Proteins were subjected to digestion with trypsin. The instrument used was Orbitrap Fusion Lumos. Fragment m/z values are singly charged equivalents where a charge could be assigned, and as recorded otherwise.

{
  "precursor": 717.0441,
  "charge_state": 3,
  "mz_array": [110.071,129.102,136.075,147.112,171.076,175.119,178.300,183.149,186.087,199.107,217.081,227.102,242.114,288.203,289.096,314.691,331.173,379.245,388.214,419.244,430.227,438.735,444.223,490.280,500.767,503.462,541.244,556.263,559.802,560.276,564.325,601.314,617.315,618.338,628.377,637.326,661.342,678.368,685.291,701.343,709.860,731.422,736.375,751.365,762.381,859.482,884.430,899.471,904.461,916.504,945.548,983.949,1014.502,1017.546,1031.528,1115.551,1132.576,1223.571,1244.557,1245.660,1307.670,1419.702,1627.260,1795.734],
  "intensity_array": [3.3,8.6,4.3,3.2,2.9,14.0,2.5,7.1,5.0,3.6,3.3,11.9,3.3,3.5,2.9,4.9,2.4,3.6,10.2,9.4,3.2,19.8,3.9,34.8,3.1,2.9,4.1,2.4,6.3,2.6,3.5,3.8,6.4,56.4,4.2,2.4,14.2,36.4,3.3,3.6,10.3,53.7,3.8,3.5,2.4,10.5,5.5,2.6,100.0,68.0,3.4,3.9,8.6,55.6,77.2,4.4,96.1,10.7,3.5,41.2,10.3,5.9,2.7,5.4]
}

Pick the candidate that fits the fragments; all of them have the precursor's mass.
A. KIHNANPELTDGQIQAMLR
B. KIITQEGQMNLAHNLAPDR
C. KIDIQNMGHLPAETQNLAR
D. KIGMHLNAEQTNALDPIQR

Chosen: A (KIHNANPELTDGQIQAMLR). Matched ions (b and y): 21 for A, 1 for B, 1 for C and 1 for D.

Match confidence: 99%
Fragment matches:
110.071	H immonium
175.119	y1
186.087	int(NA)
199.107	int(PE-CO)
217.081	int(TD)
227.102	int(PE)
288.203	y2
331.173	b6-NH3^2
379.245	b3
388.214	b7^2
419.244	y3
444.223	b8-NH3^2
490.280	y4
500.767	b9-NH3^2
556.263	int(PELTD)
559.802	b10^2
564.325	b5
601.314	y5-NH3
617.315	b11^2
618.338	y5
661.342	b6-NH3
678.368	b6
701.343	b13-NH3^2
709.860	b13^2
731.422	y6
736.375	y13^2
859.482	y7
899.471	y8-NH3
904.461	b8
916.504	y8
1014.502	y9-NH3
1017.546	b9
1031.528	y9
1115.551	y10-NH3
1132.576	y10
1245.660	y11